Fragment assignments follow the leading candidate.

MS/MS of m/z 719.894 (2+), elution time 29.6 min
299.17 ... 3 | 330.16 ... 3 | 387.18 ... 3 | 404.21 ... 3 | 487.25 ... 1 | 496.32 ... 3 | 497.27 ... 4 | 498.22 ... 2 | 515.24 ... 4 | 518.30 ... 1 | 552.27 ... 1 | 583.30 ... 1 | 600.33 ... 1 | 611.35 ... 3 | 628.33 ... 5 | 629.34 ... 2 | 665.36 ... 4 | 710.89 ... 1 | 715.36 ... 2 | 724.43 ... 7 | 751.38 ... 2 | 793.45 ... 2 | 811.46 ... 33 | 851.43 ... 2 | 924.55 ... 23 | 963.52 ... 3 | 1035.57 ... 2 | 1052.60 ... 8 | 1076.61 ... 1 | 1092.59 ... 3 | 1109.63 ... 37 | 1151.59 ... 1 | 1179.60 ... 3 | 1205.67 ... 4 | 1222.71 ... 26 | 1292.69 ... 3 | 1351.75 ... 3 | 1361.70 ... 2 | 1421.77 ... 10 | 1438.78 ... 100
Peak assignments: 496.32 = y4 | 611.35 = y5 | 724.43 = y6 | 811.46 = y7 | 924.55 = y8 | 1052.60 = y9 | 1109.63 = y10 | 1222.71 = y11 | 1351.75 = y12 | 330.16 = b3 | 387.18 = b4 | 515.24 = b5 | 628.33 = b6 | 715.36 = b7 | 1179.60 = b11 | 793.45 = y7-H2O | 1035.57 = y9-NH3 | 518.30 = y9-NH3++ | 1092.59 = y10-NH3 | 1205.67 = y11-NH3 | 498.22 = b5-NH3 | 487.25 = a5 | 600.33 = a6 | 710.89 = precursor-H2O++ | 1438.78 = precursor | 299.17 = internal IGQ
ID: SEIGQLSLDHVLK [near certain]
Chemical formula: C63H107N17O21 | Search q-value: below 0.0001 | Protein: Band 7 domain-containing protein (PDIGIT_LOCUS1029, A0A9W4XDM8) | Protein's organism: Periconia digitata | Neutral mass: 1437.773 Da | Order taken from the database: H10-V11, L12-K13

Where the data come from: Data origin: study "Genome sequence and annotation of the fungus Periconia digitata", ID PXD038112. Material from Periconia digitata was analysed. Recorded for this sample: strain: Y3 (CNCM I-4278); material: mycelium. Protein cleavage by trypsin. Instrument = timsTOF Pro.